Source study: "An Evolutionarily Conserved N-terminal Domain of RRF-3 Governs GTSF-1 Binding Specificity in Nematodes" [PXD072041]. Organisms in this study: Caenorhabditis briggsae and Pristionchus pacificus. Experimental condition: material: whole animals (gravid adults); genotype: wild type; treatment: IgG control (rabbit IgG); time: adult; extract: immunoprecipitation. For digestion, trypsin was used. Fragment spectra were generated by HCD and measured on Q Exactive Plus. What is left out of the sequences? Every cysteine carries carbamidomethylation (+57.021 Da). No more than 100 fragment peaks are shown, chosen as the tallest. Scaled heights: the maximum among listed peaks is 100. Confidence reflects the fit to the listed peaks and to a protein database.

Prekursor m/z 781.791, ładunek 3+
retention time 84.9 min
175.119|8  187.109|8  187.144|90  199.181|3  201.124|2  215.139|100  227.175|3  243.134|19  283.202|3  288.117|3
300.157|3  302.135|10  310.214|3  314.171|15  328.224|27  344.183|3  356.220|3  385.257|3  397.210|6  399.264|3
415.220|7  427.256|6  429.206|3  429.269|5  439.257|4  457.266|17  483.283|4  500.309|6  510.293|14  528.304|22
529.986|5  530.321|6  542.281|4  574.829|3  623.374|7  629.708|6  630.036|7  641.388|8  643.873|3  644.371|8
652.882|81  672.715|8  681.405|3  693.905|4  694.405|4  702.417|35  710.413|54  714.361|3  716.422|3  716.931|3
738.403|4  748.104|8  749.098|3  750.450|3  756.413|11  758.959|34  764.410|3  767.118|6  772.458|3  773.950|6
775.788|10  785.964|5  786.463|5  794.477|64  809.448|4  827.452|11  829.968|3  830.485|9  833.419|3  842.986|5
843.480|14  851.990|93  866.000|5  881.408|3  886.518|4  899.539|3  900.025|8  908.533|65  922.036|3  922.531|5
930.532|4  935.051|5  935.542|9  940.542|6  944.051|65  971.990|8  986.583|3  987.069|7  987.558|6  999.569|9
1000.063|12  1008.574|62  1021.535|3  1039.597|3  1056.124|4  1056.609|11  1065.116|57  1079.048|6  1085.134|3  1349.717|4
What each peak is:
175.119 y1
385.257 y3
427.256 y7++
652.882 y11++
702.417 y12++
758.959 y13++
794.477 y14++
851.990 y15++
908.533 y16++
944.051 y17++
1008.574 y18++
672.715 y18+++
1065.116 y19++
710.413 y19+++
748.104 y20+++
215.139 b2
328.224 b3
457.266 b4
528.304 b5
641.388 b6
756.413 b7
827.452 b8
940.542 b9
1039.597 b10
1085.134 b20++
643.873 y11-H2O++
644.371 y11-NH3++
693.905 y12-NH3++
750.450 y13-NH3++
785.964 y14-NH3++
842.986 y15-H2O++
843.480 y15-NH3++
900.025 y16-NH3++
935.051 y17-H2O++
935.542 y17-NH3++
999.569 y18-H2O++
1000.063 y18-NH3++
1056.609 y19-NH3++
310.214 b3-H2O
439.257 b4-H2O
510.293 b5-H2O
623.374 b6-H2O
738.403 b7-H2O
809.448 b8-H2O
922.531 b9-H2O
187.144 a2
429.269 a4
500.309 a5
775.788 precursor-H2O+++
199.181 LL-CO internal
227.175 LL internal
243.134 LE internal
300.157 ALD internal
314.171 LEA internal
356.220 LLE internal
694.405 y12-NH3++ M+1
786.463 y14-NH3++ M+1
Sequence: TLLEALDAIVPPTRPTNRPLR, 99%
Chemical formula: C104H179N31O30; Theoretical neutral mass: 2342.3434 Da; Bonds covered: 13 of 20; Neutral mass: 2342.351 Da